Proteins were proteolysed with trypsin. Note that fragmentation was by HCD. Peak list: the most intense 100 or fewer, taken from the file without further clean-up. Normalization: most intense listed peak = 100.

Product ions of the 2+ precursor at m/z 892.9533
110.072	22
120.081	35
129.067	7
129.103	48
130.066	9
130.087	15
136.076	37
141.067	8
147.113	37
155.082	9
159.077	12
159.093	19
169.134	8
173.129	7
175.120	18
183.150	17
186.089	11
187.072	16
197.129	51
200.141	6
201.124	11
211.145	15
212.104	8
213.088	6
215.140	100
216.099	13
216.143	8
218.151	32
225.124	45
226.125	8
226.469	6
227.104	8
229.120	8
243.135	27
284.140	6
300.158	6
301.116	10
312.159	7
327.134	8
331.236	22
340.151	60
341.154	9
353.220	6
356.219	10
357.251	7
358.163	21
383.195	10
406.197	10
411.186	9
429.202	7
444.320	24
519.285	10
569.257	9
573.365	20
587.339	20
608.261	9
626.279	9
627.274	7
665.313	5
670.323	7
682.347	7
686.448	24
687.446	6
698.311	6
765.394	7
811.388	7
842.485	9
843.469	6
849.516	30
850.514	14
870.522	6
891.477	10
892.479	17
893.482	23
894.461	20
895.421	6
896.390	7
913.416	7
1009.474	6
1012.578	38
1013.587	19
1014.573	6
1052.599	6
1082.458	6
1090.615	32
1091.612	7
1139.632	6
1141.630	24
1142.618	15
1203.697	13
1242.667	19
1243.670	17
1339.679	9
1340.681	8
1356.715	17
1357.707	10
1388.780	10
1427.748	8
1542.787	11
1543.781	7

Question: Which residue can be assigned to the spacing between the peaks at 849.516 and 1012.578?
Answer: Gap: 163.062 | Match: tyrosine (Y) | Residue mass: 163.063

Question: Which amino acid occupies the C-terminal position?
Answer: K = lysine.

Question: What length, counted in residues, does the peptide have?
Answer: Residue count: 15.

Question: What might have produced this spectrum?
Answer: ELDANTEYYLELLAK
How sure: high

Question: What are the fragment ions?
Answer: 129.10 y1-H2O, 130.09 y1-NH3, 136.08 imm. Y, 147.11 y1, 159.08 int(DA-CO), 186.09 int(AN), 187.07 int(DA), 200.14 y2-H2O, 201.12 y2-NH3, 215.14 a2, 216.10 int(NT), 216.14 a2 iso1, 218.15 y2, 225.12 b2-H2O, 229.12 int(LD), 243.14 b2, 300.16 int(LDA), 301.12 int(DAN), 327.13 int(YY), 331.24 y3, 340.15 b3-H2O, 341.15 b3-H2O iso1, 356.22 int(LEL), 358.16 b3, 406.20 int(YLE), 411.19 b4-H2O, 429.20 b4, 444.32 y4, 519.29 int(YLEL), 573.37 y5, 626.28 b6-H2O, 686.45 y6, 687.45 y6 iso1, 849.52 y7, 850.51 y7 iso1, 1012.58 y8, 1013.59 y8 iso1, 1141.63 y9, 1242.67 y10, 1243.67 y10 iso1, 1339.68 y11-NH3, 1340.68 y11-NH3 iso1, 1356.72 y11, 1357.71 y11 iso1, 1427.75 y12, 1542.79 y13, 1543.78 y13 iso1